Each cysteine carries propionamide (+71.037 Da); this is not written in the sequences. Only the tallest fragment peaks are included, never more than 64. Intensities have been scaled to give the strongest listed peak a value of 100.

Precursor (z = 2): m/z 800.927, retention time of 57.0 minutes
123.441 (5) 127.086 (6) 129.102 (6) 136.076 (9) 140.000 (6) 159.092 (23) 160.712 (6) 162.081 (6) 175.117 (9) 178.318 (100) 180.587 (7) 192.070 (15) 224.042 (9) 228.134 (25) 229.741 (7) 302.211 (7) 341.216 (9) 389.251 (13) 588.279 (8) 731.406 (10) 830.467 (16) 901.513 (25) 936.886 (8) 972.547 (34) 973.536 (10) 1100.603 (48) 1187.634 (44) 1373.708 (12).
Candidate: INWSGAAAVNIDTLR
Match confidence: 99%
Elemental formula: C70H113N21O22
Cleavages seen: 9 of 14
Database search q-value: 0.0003
Observed mass: 1599.839 Da
Residues the ladder does not order: I1-N2, G5-A6, N10-D12, T13-L14
Annotated peaks:
175.12  y1
389.25  y3
731.41  y6
830.47  y7
901.51  y8
972.55  y9
1100.60  y11
1187.63  y12
1373.71  y13
228.13  b2
159.09  imm. W

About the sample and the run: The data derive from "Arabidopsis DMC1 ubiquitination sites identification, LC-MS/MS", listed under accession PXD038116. The study asks how the meiotic recombinase DMC1 of Arabidopsis is ubiquitinated and degraded. Recombinant DMC1 expressed in and purified from E. coli was ubiquitinated in vitro and analysed by LC-MS/MS to map ubiquitinated lysines. Recorded for this sample: organism: Arabidopsis thaliana; material: recombinant DMC1 protein purified from Escherichia coli; treatment: in vitro ubiquitination assay. Proteins were proteolysed with trypsin. Instrument of acquisition: Orbitrap Fusion Lumos.